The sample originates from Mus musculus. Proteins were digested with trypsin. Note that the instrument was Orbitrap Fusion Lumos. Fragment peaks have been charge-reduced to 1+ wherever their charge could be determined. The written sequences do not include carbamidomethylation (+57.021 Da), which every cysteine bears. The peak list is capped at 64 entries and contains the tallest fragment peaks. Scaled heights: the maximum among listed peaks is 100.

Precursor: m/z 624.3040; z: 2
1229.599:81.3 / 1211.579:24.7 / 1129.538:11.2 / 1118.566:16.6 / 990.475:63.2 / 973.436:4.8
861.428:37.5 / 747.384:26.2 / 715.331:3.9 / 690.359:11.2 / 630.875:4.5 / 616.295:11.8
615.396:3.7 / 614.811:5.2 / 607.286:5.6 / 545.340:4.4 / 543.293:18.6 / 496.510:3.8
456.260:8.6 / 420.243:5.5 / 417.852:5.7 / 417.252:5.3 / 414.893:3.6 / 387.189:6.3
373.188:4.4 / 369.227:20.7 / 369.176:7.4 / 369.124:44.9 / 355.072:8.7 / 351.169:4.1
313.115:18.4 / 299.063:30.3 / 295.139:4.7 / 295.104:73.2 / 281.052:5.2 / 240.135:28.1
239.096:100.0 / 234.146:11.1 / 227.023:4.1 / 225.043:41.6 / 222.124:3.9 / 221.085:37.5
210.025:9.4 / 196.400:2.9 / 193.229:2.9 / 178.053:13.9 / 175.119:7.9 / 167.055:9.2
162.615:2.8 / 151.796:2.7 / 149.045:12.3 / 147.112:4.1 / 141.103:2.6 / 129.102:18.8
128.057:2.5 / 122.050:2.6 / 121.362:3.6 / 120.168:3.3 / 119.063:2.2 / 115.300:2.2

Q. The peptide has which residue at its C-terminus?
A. That is arginine (R).

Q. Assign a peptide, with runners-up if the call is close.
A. EKENGFSSPPR, 0.99

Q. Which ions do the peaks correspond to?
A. 990.48: y9, 861.43: y8, 240.14: b2-18, 747.38: y7, 369.23: y3, 543.29: y5, 1118.57: y10, 690.36: y6, 456.26: y4, 175.12: y1, 369.18: b3-18, 387.19: b3, 973.44: y9-17

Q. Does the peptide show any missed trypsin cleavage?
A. 1, located after K2.